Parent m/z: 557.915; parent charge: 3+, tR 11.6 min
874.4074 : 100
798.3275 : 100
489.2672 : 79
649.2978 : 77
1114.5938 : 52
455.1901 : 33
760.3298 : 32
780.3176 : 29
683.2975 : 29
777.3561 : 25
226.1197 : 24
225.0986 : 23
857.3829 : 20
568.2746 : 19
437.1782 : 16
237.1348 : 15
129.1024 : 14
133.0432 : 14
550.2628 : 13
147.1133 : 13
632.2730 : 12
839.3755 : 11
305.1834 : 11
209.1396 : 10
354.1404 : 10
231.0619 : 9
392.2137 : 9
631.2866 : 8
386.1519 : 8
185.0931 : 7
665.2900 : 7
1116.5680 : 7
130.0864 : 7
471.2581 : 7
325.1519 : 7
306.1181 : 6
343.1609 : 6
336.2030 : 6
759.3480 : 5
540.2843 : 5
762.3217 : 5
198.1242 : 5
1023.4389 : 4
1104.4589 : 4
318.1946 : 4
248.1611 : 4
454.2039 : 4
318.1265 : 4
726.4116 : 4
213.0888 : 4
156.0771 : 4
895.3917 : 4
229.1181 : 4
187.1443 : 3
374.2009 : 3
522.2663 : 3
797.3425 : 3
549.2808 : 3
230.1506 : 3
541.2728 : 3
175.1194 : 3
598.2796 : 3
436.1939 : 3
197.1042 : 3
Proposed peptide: HSQ[Deamidated]TIDDPQC[Carbamidomethyl]PSGTK
Reliability: confident, 99%
Modifications: deamidation on Q3 and carbamidomethylation on C10; Molecular formula: C67H106N20O28S; Theoretical neutral mass: 1670.7206 Da; Matched intensity: 83%; Bonds covered: 13 of 14; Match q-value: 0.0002; Species: Homo sapiens; Order not shown by the fragments: H1-S2
Interpreted peaks:
874.4074 : 100 (y(8))
798.3275 : 100 (b(7))
489.2672 : 79 (y(5))
649.2978 : 77 (y(6))
1114.5938 : 52 (unknown)
455.1901 : 33 (b(4))
760.3298 : 32 (y(7)-NH3)
780.3176 : 29 (b(7)-H2O)
683.2975 : 29 (b(6))
777.3561 : 25 (y(7))
226.1197 : 24 (int(PQ))
225.0986 : 23 (b(2))
857.3829 : 20 (y(8)-NH3)
568.2746 : 19 (b(5))
437.1782 : 16 (b(4)-H2O)
237.1348 : 15 (unknown)
129.1024 : 14 (y(1)-H2O)
133.0432 : 14 (Imm-C(cam))
550.2628 : 13 (b(5)-H2O)
147.1133 : 13 (y(1))
632.2730 : 12 (y(6)-NH3)
839.3755 : 11 (unknown)
305.1834 : 11 (y(3))
209.1396 : 10 (unknown)
354.1404 : 10 (b(3))
231.0619 : 9 (int(DD))
392.2137 : 9 (y(4))
631.2866 : 8 (y(6)-H2O)
386.1519 : 8 (int(PQC[Carbamidomethyl]))
185.0931 : 7 (int(PS))
665.2900 : 7 (b(6)-H2O)
1116.5680 : 7 (unknown)
130.0864 : 7 (y(1)-NH3)
471.2581 : 7 (y(5)-H2O)
325.1519 : 7 (y(6)(2+))
306.1181 : 6 (unknown)
343.1609 : 6 (int(PSGT))
336.2030 : 6 (unknown)
759.3480 : 5 (y(7)-H2O)
540.2843 : 5 (unknown)
762.3217 : 5 (unknown)
198.1242 : 5 (int(PQ-CO))
1023.4389 : 4 (b(9))
1104.4589 : 4 (y(10))
318.1946 : 4 (unknown)
248.1611 : 4 (y(2))
454.2039 : 4 (unknown)
318.1265 : 4 (unknown)
726.4116 : 4 (unknown)
213.0888 : 4 (int(DP))
156.0771 : 4 (unknown)
895.3917 : 4 (b(8))
229.1181 : 4 (int(ID))
187.1443 : 3 (unknown)
374.2009 : 3 (y(4)-H2O)
522.2663 : 3 (unknown)
797.3425 : 3 (unknown)
549.2808 : 3 (unknown)
230.1506 : 3 (y(2)-H2O)
541.2728 : 3 (unknown)
175.1194 : 3 (unknown)
598.2796 : 3 (unknown)
436.1939 : 3 (unknown)
197.1042 : 3 (a(2))

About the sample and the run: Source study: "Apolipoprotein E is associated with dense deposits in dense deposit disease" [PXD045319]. This one is from Homo sapiens. Digestion: trypsin.